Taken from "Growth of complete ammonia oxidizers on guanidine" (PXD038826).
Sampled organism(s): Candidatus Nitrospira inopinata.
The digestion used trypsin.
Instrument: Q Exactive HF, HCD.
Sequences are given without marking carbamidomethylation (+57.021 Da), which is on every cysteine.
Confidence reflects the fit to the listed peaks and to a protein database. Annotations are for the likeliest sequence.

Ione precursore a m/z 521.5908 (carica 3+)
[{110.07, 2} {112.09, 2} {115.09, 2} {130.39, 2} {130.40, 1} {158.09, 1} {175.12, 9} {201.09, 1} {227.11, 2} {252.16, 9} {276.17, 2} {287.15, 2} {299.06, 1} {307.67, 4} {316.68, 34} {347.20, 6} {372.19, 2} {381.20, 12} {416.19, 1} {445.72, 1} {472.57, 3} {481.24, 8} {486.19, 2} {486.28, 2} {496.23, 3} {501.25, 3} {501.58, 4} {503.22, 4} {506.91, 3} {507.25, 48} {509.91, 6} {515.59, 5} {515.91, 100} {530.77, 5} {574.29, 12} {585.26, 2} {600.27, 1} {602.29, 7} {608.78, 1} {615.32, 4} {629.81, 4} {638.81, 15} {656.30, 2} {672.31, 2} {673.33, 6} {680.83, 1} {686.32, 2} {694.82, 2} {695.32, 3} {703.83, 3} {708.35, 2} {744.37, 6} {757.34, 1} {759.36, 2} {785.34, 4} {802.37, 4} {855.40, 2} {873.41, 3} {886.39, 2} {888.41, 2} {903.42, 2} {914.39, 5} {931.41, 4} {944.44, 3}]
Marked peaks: 175.12 -> y1 | 276.17 -> y2 | 347.20 -> y3 | 252.16 -> y4(2+) | 316.68 -> y5(2+) | 381.20 -> y6(2+) | 445.72 -> y7(2+) | 481.24 -> y8(2+) | 530.77 -> y9(2+) | 574.29 -> y10(2+) | 638.81 -> y11(2+) | 287.15 -> b2 | 416.19 -> b3 | 503.22 -> b4 | 602.29 -> b5 | 673.33 -> b6 | 802.37 -> b7 | 931.41 -> b8 | 608.78 -> b10(2+) | 694.82 -> b12(2+) | 158.09 -> y1-NH3 | 486.28 -> y4-NH3 | 615.32 -> y5-NH3 | 307.67 -> y5-H2O(2+) | 744.37 -> y6-NH3 | 372.19 -> y6-H2O(2+) | 873.41 -> y7-NH3 | 944.44 -> y8-NH3 | 629.81 -> y11-H2O(2+) | 708.35 -> y12-NH3(2+) | 486.19 -> b4-NH3 | 585.26 -> b5-NH3 | 656.30 -> b6-NH3 | 785.34 -> b7-NH3 | 914.39 -> b8-NH3 | 600.27 -> b10-NH3(2+) | 686.32 -> b12-NH3(2+) | 903.42 -> a8 | 515.59 -> precursor-H2O(3+) | 515.91 -> precursor-NH3(3+) | 201.09 -> internal AE | 112.09 -> R-NH3 immonium | 695.32 -> b12(2+)+i
Matches:
#1 [Carbamyl]-SRESVAEEERATR - 0.80